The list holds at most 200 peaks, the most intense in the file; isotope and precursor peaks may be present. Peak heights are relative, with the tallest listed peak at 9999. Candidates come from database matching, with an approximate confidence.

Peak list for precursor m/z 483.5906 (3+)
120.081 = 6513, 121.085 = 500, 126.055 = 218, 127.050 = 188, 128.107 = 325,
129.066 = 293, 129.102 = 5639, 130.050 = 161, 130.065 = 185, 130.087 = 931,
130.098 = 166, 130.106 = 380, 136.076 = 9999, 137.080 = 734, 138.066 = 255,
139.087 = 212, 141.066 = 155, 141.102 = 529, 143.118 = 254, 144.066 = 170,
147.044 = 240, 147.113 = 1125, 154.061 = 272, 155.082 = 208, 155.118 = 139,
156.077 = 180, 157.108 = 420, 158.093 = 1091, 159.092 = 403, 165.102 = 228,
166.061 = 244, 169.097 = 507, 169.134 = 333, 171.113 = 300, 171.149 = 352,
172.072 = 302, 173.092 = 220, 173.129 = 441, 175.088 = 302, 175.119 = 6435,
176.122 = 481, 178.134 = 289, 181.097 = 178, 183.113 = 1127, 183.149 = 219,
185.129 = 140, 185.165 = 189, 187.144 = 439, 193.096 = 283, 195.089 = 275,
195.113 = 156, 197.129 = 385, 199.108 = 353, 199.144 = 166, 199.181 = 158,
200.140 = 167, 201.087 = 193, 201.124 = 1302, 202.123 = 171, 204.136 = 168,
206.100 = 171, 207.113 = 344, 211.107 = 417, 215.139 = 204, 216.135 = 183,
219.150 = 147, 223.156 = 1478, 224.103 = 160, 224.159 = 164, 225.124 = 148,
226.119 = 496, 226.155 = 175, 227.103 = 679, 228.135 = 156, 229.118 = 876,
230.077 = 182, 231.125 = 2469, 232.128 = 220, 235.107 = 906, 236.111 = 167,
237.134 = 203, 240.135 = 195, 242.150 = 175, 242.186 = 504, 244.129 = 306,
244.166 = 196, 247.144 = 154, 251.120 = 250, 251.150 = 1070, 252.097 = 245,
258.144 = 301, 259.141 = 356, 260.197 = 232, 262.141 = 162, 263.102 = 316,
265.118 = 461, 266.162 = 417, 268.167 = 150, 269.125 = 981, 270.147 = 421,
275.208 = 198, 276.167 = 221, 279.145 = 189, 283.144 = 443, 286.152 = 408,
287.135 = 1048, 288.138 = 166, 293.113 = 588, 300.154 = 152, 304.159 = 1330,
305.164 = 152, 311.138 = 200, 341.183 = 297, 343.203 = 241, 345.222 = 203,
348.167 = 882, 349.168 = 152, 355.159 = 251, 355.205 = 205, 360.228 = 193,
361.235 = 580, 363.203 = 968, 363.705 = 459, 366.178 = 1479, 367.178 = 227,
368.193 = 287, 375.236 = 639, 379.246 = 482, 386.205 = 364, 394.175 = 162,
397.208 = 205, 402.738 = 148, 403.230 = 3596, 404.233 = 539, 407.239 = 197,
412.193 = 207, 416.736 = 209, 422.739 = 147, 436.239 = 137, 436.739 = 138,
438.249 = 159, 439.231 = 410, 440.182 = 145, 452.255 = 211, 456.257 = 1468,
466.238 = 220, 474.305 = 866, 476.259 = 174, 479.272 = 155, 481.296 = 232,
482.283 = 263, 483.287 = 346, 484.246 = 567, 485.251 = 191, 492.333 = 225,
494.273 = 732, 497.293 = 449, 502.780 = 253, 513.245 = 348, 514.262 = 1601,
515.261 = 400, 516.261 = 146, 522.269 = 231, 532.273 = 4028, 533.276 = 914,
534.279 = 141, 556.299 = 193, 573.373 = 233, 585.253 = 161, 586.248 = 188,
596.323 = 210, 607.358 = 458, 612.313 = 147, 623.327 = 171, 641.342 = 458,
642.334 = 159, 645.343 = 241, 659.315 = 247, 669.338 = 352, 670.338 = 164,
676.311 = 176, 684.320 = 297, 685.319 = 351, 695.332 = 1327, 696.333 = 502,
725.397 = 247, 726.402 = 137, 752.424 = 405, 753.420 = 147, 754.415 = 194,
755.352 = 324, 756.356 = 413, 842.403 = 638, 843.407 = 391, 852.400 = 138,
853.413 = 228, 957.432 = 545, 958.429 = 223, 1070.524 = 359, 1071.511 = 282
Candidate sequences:
#1 IKHIDFYEVER, 99%
Formula: C67H101N17O19; Monoisotopic mass: 1447.7460 Da; Error: +2.8 ppm; Intensity explained: 54%; Cleavages seen: 9 of 10; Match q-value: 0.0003; From protein: Large ribosomal subunit protein bL25 (rplY, Q73N16); Location: 87-97; Taxon: Treponema denticola; Observed mass: 1447.750 Da
Explained peaks: 136.076 Y immonium, 120.081 F immonium, 175.119 y1, 532.273 y4, 403.230 y3, 514.262 y4-H2O, 366.178 int HID, 223.156 int HI-CO, 304.159 y2, 695.332 y5, 201.124 int ID-CO, 158.093 y1-NH3, 251.150 int HI, 287.135 y2-NH3, 533.276 y4 iso1, 235.107 int DF-CO, 348.167 y5^2, 229.118 int ID, 137.080 Y immonium iso1, 494.273 int KHID, 842.403 y6, 293.113 int YE, 361.235 b3-H2O, 957.432 y7, 404.233 y3 iso1, 242.186 b2, 696.333 y5 iso1, 121.085 F immonium iso1, 379.246 b3, 176.122 y1 iso1, 265.118 int YE-CO, 607.358 b5, 283.144 int FY-CO, 157.108 y1-H2O, 266.162 int KH, 286.152 y2-H2O, 515.261 y4-H2O iso1, 843.407 y6 iso1, 386.205 y3-NH3, 1070.524 y8, 513.245 int HIDF, 263.102 int DF, 367.178 int HID iso1, 492.333 b4, 958.429 y7 iso1, 311.138 int FY, 754.415 b6, 236.111 int DF-CO iso1, 288.138 y2-NH3 iso1, 224.159 int HI-CO iso1, 305.164 y2 iso1, 516.261 y4-H2O iso2, 440.182 int FYE, 534.279 y4 iso2

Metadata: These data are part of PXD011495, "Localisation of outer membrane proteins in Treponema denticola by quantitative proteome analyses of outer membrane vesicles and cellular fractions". The specimen is from Treponema denticola ATCC 35405. Label-free proteomics of Treponema denticola outer membrane vesicles and cellular fractions to localise outer membrane proteins and lipoproteins. Whole cell samples are compared with other fractions across replicates. The sample: strain: ATCC 35405. Protease: trypsin. Acquired on Q Exactive with HCD.